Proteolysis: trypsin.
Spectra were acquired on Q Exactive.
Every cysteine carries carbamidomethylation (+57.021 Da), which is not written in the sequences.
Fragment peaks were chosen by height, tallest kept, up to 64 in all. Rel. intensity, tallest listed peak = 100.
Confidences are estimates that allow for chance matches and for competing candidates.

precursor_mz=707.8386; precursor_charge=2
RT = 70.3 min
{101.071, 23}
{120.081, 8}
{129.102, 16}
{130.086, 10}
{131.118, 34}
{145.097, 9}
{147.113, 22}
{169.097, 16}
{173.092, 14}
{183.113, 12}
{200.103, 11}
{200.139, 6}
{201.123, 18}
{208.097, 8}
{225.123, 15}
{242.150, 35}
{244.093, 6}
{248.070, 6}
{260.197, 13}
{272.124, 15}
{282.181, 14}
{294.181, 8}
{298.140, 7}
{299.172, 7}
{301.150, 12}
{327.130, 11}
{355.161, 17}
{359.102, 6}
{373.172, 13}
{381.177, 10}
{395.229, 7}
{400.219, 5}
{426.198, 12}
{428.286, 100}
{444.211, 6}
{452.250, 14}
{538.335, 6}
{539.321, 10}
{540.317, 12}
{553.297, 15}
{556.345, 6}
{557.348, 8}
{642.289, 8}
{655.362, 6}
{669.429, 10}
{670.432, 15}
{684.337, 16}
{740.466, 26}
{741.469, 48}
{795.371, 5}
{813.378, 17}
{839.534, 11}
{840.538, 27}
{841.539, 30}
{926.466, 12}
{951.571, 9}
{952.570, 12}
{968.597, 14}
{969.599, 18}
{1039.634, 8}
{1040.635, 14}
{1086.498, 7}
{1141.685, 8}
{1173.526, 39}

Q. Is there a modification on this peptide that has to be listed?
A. No, there is none to report.

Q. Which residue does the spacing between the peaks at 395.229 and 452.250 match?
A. They sit 57.021 apart, and that matches glycine (G) (residue mass 57.021).

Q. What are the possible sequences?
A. IQSCLEMTGTFK
ID confidence: confident

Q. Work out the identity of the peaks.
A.
y1 147.113
y2 294.181
y3 395.229
y4 452.250
y5 553.297
y6 684.337
y7 813.378
y8 926.466
y9 1086.498
y10 1173.526
b2 242.150
y1-H2O 129.102
y1-NH3 130.086
y7-H2O 795.371
y11-H2O++ 642.289
b2-NH3 225.123
Imm-Q 101.071
Imm-F 120.081

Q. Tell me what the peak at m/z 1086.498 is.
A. The ion y9 accounts for m/z 1086.498: the last 9 residues (CLEMTGTFK), charge 1+.

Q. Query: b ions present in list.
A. b2.